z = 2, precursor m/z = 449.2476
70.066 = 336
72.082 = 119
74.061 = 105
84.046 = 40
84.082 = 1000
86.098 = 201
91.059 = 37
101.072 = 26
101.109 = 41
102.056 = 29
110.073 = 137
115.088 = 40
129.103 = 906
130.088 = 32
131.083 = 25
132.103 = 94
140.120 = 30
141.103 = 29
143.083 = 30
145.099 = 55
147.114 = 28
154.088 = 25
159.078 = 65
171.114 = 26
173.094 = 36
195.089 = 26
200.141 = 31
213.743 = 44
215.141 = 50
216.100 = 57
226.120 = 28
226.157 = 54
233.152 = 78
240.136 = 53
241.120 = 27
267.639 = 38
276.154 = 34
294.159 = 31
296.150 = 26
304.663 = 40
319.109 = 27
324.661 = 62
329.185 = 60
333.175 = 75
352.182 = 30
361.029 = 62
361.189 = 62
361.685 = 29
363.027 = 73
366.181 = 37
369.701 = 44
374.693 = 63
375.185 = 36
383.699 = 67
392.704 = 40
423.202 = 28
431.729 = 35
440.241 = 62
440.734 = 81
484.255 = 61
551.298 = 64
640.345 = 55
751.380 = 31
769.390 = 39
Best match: KEGHGLGSL
Estimated probability: 99%
Modified residues: none | Elemental formula: C38H64N12O13 | Cleavages seen: 4 of 8 | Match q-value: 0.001 | Observed mass: 896.481 Da
Interpreted peaks:
* 84.046 = imm E-H2O
* 84.082 = imm K-NH3
* 86.098 = imm L/I
* 101.109 = a1
* 102.056 = imm E
* 110.073 = imm H
* 132.103 = y1
* 240.136 = b2-H2O
* 241.120 = b2-NH3
* 276.154 = y3
* 374.693 = b8-H2O++
* 375.185 = b8-NH3++
* 383.699 = b8++
* 440.241 = parent-H2O++
* 440.734 = parent-NH3++
* 640.345 = y7
* 751.380 = y8-H2O
* 769.390 = y8

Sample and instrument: Sampled organism(s): Homo sapiens. Recorded for this sample: strain: HAP1; material: cultured cells; extract: HLA class I immunopeptides (W6/32 immunoprecipitation). Undigested sample; no protease applied. Instrument = Q Exactive HF; fragmentation = HCD.